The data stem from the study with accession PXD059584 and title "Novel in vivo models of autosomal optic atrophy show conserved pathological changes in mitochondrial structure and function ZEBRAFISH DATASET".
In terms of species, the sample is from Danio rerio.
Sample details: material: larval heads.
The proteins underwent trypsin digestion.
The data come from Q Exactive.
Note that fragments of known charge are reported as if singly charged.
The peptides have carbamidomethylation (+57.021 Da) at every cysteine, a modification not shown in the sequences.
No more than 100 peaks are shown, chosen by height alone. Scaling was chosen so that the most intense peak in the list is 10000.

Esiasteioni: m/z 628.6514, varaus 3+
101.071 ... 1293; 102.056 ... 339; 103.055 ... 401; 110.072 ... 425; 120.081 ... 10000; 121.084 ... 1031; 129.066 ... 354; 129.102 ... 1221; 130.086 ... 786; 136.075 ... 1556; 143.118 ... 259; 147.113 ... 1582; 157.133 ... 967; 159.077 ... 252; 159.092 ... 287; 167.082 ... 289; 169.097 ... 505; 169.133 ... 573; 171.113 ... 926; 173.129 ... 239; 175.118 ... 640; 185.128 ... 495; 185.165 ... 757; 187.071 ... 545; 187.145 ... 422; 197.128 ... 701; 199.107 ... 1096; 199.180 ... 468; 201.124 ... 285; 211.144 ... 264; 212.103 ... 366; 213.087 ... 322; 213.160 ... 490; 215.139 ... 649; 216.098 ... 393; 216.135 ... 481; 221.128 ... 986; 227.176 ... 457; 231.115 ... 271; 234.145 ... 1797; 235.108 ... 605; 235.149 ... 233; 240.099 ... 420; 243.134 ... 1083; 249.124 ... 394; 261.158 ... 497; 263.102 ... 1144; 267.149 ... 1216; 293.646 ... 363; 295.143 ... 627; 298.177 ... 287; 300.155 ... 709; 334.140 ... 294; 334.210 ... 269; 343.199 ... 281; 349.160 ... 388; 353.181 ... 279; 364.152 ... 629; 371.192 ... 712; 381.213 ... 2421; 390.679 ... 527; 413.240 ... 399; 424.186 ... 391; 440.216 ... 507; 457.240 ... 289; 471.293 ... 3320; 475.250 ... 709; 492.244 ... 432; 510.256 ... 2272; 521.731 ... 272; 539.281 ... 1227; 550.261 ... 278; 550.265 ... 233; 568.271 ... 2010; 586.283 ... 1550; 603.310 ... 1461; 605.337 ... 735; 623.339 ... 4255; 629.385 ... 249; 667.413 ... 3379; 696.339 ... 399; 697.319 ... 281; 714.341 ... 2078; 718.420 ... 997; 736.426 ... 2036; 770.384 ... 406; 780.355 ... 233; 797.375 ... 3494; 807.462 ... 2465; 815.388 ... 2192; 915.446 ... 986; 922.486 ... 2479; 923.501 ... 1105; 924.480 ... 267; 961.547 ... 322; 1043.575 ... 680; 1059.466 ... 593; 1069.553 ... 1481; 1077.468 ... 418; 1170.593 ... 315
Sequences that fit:
#1 TPATSQQTFDALLEFSK, probability 99%
Elemental formula: C84H130N20O29
Calculated mass: 1882.9313 Da
Share of listed intensity explained: 67%
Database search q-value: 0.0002
Protein: Hydroxyacyl-coenzyme A dehydrogenase, mitochondrial (hadh, Q6DI22)
Position in protein: 181-197
Protein's organism: Danio rerio
Order not fixed by the main ion series: T1-P2, A3-T4, S5-Q6
Marked peaks:
- immonium F, 120.081
- y5, 623.339
- b8-H2O, 797.375
- y8, 922.486
- y7, 807.462
- y3, 381.213
- y4, 510.256
- b8, 815.388
- b7, 714.341
- y6, 736.426
- b6-H2O, 568.271
- y2, 234.145
- y1, 147.113
- b6, 586.283
- y9, 1069.553
- immonium Q, 101.071
- y1-H2O, 129.102
- int FD, 263.102
- b2, 199.107
- int LE, 243.134
- immonium F 13C, 121.084
- int TF-CO, 221.128
- int AL-CO, 157.133
- a2, 171.113
- y1-NH3, 130.086
- b4, 371.192
- int DAL, 300.155
- int LE-CO, 215.139
- int TFD, 364.152
- int FS, 235.108
- b10-H2O, 1059.466
- int DA, 187.071
- b5-H2O, 440.216
- int PA, 169.097
- int AL, 185.128
- y2-H2O, 216.135
- int LL-CO, 199.180
- int LL, 227.176
- y4-H2O, 492.244
- int DALL, 413.240
- int TF, 249.124
- int SQ, 216.098
- immonium E, 102.056
- y10, 1170.593
- int FDA, 334.140
- b7-NH3, 697.319
- a4, 343.199
- b4-H2O, 353.181
- int TF-H2O, 231.115
- int DA-CO, 159.077
- y2 13C, 235.149